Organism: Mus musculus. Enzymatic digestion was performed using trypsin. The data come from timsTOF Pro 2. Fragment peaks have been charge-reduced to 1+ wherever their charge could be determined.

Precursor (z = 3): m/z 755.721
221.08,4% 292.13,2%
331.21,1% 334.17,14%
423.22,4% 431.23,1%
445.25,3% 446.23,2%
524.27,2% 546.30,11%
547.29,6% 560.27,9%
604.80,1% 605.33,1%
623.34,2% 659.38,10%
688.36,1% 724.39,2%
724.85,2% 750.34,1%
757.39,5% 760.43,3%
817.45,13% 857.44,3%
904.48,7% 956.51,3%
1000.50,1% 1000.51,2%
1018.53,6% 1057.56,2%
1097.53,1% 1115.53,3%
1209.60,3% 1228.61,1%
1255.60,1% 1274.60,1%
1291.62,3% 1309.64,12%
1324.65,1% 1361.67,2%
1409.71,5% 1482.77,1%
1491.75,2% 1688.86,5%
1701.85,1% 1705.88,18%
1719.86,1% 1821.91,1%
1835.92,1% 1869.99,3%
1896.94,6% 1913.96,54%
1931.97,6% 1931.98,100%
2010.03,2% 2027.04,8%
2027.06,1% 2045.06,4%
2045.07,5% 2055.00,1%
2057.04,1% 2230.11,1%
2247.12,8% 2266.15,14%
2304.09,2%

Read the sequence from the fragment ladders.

Precursor (3+) at m/z 755.721: neutral mass 2264.141 Da.

y series, read from the C-terminus, starting from water plus a proton (19.018):
y ion 331.21: +312.19 = maybe R + R
y ion 445.25: +114.04 = N
y ion 546.30: +101.05 = T
y ion 659.38: +113.08 = L/I
y ion 760.43: +101.05 = T
y ion 817.45: +57.02 = G
y ion 904.48: +87.03 = S
y ion 1018.53: +114.05 = N
y ion 1309.64: +291.11 = maybe Q + Y; order not shown
y ion 1705.88: +396.24 = a gap of unknown composition
y ion 1931.98: +226.10 = maybe E + P; order not shown
y ion 2045.07: +113.09 = L/I
Last y ion to whole peptide (MH+): 220.08 = maybe G + Y; order not shown

b series from the N-terminal end, starting value H+ (1.007):
b ion 334.17: +333.16 = maybe F + W; order not shown
b ion 431.23: +97.06 = P
b ion 560.27: +129.04 = E
b ion 857.44: +297.17 = a gap of unknown composition
b ion 956.51: +99.07 = V
b ion 1057.56: +101.05 = T
b ion 1361.67: +304.11 = a gap of unknown composition
b ion 1719.86: +358.19 = a gap of unknown composition

Joining the ladders at b 1057.56 and y 1018.53: 190.07 = W(+3.99)

Combined: <gap 220.08>LPE<gap 297.17>VTW(kyn)NSGTLTN<gap 312.19>. These steps give only the mass of each gap. L = Leu or Ile.

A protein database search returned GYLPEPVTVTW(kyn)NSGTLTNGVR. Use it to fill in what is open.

GY weighs 220.085, for the gap of 220.08.
PVT weighs 297.169, for the gap of 297.17.
GVR weighs 312.191, for the gap of 312.19.
The whole peptide comes to 2264.144 Da, against 2264.141 measured.

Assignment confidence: fairly high
Annotated peaks:
292.13: int(TW(kyn))
331.21: y3
334.17: b3
423.22: int(PEPV)
431.23: b4
445.25: y4
524.27: int(PEPVT)
546.30: y5
560.27: b5
604.80: y11(2+)
623.34: int(PEPVTV)
659.38: y6
688.36: int(PVTVTW(kyn))
760.43: y7
817.45: y8
857.44: b8
904.48: y9
956.51: b9
1000.51: y10-H2O
1018.53: y10
1057.56: b10
1291.62: y12-H2O
1309.64: y12
1361.67: b12
1491.75: y14-H2O
1688.86: y16-NH3
1701.85: b16-H2O
1705.88: y16
1719.86: b16
1913.96: y18-H2O
1931.98: y18
2027.06: y19-H2O
2045.07: y19